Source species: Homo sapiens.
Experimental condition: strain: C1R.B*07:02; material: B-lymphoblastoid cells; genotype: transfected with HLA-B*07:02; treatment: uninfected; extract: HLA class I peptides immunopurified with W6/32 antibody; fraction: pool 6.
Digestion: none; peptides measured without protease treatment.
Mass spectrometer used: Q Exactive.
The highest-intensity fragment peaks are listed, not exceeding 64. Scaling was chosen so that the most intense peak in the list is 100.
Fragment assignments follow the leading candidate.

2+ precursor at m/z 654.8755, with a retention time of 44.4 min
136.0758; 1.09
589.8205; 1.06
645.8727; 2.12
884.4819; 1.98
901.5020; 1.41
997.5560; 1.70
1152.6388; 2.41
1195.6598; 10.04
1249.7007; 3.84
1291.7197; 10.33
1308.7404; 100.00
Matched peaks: 1152.6388 -> y10; 901.5020 -> b8; 884.4819 -> b8-NH3; 997.5560 -> b9-NH3; 645.8727 -> prec-H2O++; 1308.7404 -> prec; 136.0758 -> immonium Y
Peptide call: RPFGSISRIYL
Estimated confidence: 0.60
Neutral mass: 1307.736 Da